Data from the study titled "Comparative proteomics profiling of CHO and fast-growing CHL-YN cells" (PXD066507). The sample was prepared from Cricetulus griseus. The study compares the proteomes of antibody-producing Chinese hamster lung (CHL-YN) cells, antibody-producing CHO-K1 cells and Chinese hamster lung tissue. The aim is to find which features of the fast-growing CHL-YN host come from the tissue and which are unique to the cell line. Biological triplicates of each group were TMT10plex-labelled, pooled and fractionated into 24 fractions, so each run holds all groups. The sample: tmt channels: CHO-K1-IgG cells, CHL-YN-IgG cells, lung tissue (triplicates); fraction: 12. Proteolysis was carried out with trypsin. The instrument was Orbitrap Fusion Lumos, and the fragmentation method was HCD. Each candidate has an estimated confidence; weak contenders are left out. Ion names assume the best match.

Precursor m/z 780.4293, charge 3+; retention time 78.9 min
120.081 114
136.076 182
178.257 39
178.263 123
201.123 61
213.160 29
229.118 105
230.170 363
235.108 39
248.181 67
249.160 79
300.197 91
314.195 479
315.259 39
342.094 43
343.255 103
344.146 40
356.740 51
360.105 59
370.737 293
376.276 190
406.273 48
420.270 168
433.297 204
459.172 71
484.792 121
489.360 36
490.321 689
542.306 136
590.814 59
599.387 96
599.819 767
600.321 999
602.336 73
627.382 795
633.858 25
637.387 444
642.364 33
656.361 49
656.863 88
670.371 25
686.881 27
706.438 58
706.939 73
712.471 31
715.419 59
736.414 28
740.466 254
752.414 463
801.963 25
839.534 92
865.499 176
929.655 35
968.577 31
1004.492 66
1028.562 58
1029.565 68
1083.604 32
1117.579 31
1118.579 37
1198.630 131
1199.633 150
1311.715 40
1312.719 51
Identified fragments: y1 +K[TMT6plex] (376.28), y2 +G (433.30), y4 +FG (637.39), y5 +D (752.41), y6 +I (865.50), y7 +Y (1028.56), b1 +[TMT6plex]-I (343.26), b2 +F (490.32), b3 +H (627.38), b3++ (314.20), b4 +I (740.47), b4++ (370.74), b5 +V (839.53), b5++ (420.27), b6 +E (968.58), b6++ (484.79), b7 +D (1083.60), b7++ (542.31), b8 +D (1198.63), b8++ (599.82), b9 +L (1311.72), b9++ (656.36), b8-H2O++ (590.81), a1 (315.26), a3 (599.39), a4 (712.47), int. VE-CO (201.12), int. IV (213.16), int. VE (229.12), int. EDD-H2O (342.09), int. VED (344.15), int. EDD (360.11), int. VEDD (459.17), Imm-F (120.08), Imm-Y (136.08), whole tag (230.17), b8++ isotope (600.32), y7 isotope (1029.57), b8 isotope (1199.63), b9 isotope (1312.72)
Possible sequences: {"[TMT6plex]-IFHIVEDDLYIDFGGK[TMT6plex]": "firm, 99%"}
Modifications: a TMT 6/10/11-plex tag on the N-terminus and a TMT 6/10/11-plex tag on K16
Molecular formula: C105[13C]8H169N21[15N]2O30
Neutral mass: 2338.266 Da